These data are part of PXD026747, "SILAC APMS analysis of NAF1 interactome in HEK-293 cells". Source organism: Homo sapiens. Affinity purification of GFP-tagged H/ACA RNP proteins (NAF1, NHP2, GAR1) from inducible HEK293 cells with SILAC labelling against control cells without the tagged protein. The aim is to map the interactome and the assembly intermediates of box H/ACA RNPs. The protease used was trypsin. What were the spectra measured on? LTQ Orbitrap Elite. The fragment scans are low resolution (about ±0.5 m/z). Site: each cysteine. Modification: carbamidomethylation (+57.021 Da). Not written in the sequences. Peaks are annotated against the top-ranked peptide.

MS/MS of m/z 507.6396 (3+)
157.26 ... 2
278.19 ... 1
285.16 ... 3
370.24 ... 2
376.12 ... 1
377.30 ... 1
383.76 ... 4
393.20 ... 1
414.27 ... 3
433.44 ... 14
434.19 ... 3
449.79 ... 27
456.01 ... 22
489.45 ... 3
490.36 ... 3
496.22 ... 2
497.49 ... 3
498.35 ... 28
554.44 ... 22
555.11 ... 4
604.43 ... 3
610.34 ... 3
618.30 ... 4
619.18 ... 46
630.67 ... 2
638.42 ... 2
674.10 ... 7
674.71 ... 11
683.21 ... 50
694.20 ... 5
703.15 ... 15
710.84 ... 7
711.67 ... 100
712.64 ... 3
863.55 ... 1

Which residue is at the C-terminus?
Residue: lysine (K).

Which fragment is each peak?
- y6, 604.43
- y7++ +R[+6.0201], 383.76
- y8++ +V, 433.44
- y10++ +IE, 554.44
- y11++ +E, 619.18
- y12++ +Q, 683.21
- y12+++, 456.01
- y13++ +G, 711.67
- b3 +VGQ, 285.16
- b4 +E, 414.27
- y5-NH3, 490.36
- y12-H2O++, 674.10
- y12-H2O+++, 449.79
- b6-H2O, 638.42

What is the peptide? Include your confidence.
VGQEIEVR[+6.0201]PGIVSK[+4.0251]
Confidence in the match: confident, 99%

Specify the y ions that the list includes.
y6, y7, y8, y10, y11, y12 and y13.

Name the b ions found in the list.
b3 and b4.

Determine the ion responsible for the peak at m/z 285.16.
The ion at m/z 285.16 is b3, corresponding to the first 3 residues (VGQ), charge 1+.